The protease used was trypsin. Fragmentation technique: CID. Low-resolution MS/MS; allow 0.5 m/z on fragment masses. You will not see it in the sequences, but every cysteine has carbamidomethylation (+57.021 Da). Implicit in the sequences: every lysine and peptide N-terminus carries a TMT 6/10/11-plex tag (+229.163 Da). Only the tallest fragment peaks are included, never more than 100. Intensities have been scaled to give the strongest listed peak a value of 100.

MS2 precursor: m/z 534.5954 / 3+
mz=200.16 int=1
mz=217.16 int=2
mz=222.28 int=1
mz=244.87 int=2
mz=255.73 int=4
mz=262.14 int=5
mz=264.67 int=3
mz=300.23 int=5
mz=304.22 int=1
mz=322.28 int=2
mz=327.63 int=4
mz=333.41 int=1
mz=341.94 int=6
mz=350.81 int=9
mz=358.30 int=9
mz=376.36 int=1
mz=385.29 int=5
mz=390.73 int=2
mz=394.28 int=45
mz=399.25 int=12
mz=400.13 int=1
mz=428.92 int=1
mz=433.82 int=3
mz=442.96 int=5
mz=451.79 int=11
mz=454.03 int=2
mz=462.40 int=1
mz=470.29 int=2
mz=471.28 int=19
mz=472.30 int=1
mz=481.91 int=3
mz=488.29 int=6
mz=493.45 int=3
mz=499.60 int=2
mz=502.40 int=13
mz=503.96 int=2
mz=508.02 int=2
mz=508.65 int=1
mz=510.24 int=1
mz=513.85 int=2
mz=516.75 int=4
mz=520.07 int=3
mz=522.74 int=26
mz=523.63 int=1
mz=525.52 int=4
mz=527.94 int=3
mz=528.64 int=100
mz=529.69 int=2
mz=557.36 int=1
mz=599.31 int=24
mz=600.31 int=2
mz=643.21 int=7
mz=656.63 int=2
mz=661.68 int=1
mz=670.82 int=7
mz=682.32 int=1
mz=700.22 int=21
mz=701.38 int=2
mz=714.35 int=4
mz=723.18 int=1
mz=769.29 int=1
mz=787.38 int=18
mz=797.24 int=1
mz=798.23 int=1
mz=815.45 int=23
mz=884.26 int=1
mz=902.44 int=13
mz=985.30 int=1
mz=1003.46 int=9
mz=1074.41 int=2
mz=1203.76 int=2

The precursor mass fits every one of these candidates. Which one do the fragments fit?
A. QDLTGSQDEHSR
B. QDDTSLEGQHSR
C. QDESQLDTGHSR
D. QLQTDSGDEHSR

Answer: D (QLQTDSGDEHSR).

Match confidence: very strong, 99%
Peaks accounted for: 262.14 (y2), 399.25 (y3), 264.67 (y4 2+), 643.21 (y5), 322.28 (y5 2+), 700.22 (y6), 350.81 (y6 2+), 787.38 (y7), 394.28 (y7 2+), 1003.46 (y9), 502.40 (y9 2+), 358.30 (b1), 471.28 (b2), 599.31 (b3), 815.45 (b5), 1074.41 (b8), 670.82 (b10 2+), 714.35 (b11 2+), 385.29 (y7-H2O 2+), 451.79 (y8 2+ or b6 2+), 902.44 (b6 or y8), 528.64 (parent-H2O 3+), 400.13 (y3 isotope), 472.30 (b2 isotope), 600.31 (b3 isotope), 701.38 (y6 isotope)